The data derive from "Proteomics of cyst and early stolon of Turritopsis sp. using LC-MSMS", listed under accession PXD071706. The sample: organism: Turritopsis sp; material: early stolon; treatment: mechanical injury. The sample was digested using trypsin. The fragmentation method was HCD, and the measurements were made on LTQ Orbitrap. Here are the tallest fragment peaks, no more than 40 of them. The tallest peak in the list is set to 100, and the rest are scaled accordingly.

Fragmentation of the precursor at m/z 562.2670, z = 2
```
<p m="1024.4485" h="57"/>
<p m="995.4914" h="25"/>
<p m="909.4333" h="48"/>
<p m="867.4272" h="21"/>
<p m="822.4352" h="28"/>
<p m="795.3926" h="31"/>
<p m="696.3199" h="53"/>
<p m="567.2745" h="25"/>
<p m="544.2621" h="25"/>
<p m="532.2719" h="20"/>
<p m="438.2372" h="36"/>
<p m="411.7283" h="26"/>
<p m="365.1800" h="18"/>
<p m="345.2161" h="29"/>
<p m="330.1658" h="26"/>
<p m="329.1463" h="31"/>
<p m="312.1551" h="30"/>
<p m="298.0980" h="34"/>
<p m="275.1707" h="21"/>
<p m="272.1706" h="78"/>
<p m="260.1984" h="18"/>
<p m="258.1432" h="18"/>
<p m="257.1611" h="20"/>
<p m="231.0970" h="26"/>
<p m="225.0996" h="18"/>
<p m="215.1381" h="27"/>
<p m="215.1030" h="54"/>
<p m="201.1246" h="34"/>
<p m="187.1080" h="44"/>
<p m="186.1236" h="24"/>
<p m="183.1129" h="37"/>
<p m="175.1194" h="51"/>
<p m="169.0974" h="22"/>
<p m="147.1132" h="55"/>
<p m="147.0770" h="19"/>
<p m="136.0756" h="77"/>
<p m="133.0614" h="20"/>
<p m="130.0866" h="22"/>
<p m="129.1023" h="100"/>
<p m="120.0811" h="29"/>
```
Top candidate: VDNVEEYQK
Reliability: 99%
Molecular formula: C48H74N12O19 | Theoretical neutral mass: 1122.5193 Da | Mass error: +0.1 ppm | Cleavages seen: 8 of 8 | Observed mass: 1122.519 Da | Order not shown by the fragments: none
What each peak is: y1-H2O 129.1023 | y1-NH3 130.0866 | Y immonium 136.0756 | y1 147.1132 | a2 187.1080 | b2 215.1030 | y2-H2O 257.1611 | y2-NH3 258.1432 | y2 275.1707 | b3 329.1463 | y3 438.2372 | y4 567.2745 | y5 696.3199 | y6 795.3926 | y7 909.4333 | y8 1024.4485